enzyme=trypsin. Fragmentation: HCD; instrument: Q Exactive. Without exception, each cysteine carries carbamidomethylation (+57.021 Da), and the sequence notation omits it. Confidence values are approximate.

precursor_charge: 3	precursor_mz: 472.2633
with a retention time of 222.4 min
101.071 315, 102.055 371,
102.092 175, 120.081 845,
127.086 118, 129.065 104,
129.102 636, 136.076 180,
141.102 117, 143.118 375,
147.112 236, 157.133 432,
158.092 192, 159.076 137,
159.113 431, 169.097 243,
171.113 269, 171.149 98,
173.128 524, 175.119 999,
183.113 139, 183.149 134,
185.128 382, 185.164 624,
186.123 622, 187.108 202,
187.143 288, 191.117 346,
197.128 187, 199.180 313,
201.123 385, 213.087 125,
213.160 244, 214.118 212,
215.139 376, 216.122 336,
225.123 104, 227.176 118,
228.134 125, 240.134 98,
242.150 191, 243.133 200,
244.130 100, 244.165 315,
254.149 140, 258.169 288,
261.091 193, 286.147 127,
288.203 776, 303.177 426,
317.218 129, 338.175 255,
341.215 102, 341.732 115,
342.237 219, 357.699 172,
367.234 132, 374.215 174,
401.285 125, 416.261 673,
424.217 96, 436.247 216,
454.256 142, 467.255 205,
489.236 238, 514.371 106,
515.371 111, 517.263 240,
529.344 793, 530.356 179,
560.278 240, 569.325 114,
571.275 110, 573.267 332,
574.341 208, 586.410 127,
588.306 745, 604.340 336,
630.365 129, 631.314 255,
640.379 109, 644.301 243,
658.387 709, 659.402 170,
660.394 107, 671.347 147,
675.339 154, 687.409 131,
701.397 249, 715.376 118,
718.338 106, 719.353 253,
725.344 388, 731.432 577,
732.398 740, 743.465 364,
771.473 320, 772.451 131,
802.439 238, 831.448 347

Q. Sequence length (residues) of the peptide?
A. Length: 12 residues.

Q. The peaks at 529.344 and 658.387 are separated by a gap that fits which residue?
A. Gap of 129.043 observed, consistent with residue mass 129.043 for glutamate (E).

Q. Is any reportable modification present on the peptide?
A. Negative.

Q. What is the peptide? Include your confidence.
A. MELQAALELLQR
ID confidence: high, 99%

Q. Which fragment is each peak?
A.
101.071 Q immonium
102.055 E immonium
158.092 y1-17
175.119 y1
261.091 b2
286.147 y2-17
303.177 y2
416.261 y3
529.344 y4
573.267 b5
640.379 y5-18
644.301 b6
658.387 y5
771.473 y6

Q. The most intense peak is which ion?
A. The peak at m/z 175.119 is y1: the last residue (R), charge 1+.

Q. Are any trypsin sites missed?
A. Missed cleavages: none.